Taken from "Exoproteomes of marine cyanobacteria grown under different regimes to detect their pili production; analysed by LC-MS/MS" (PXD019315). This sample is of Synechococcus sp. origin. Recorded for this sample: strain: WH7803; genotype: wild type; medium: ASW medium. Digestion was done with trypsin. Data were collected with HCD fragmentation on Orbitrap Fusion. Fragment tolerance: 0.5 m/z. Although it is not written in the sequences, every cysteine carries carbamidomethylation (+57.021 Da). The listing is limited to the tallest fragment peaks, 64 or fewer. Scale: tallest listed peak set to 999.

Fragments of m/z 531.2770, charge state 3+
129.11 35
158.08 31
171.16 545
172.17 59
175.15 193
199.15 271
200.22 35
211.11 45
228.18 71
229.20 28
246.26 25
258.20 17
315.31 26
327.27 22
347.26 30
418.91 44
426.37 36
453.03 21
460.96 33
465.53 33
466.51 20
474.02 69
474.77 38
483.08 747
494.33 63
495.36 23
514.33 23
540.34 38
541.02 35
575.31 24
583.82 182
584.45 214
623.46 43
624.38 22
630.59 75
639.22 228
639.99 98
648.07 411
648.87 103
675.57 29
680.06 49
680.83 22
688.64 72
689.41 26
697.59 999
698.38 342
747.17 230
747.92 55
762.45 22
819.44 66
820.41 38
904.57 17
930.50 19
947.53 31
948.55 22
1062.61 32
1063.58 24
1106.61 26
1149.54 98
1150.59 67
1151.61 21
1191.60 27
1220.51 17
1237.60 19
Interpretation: VVVQSDQGREFTAR, 99%
Error: -1.4 ppm
Share of listed intensity explained: 67%
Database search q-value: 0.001
From protein: Prochlorococcus/marine Synechococcus Hyper-Conserved Protein (PSHCP) (C7K08_05010, A0A2P7EFI3)
Residues: 35-48
Matched peaks: 697.59 [y12^2+]; 483.08 [y8^2+]; 171.16 [a2]; 648.07 [y11^2+]; 199.15 [b2]; 747.17 [y13^2+]; 639.22 [y11-H2O^2+ or y11-NH3^2+]; 175.15 [y1]; 583.82 [y10^2+]; 1149.54 [y10-NH3]; 228.18 [y2-H2O]; 1150.59 [y10-NH3 M+1]; 494.33 [y4]; 418.91 [y7^2+]; 540.34 [y9^2+]; 426.37 [b4]; 158.08 [y1-NH3]; 347.26 [y3]; 246.26 [y2]; 762.45 [y6-NH3]